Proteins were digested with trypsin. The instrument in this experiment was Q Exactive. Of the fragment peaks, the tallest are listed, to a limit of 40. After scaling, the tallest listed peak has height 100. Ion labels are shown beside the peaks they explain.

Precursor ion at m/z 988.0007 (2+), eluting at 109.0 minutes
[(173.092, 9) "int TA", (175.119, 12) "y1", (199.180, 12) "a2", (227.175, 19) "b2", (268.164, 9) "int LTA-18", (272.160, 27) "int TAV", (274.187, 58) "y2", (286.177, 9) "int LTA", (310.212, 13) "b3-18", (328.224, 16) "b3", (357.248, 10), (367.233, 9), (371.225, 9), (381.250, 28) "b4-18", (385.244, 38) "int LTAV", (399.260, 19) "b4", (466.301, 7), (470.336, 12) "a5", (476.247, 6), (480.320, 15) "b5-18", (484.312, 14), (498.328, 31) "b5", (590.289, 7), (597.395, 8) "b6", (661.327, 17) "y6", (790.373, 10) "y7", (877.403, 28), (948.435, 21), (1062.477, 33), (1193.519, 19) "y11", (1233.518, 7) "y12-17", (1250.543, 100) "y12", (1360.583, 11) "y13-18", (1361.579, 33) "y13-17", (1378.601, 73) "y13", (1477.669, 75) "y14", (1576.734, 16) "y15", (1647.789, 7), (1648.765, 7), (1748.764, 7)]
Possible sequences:
  ILTAVVQGM(ox)NAAEGNTDVR, 99%
PTMs: oxidation on M9 | Elemental formula: C81H139N25O30S | Error: +1.4 ppm | Share of listed intensity explained: 81% | Bonds covered: 11 of 18 | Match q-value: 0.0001 | Neutral mass: 1973.987 Da | Order not fixed by the main ion series: M9-A12, G14-D17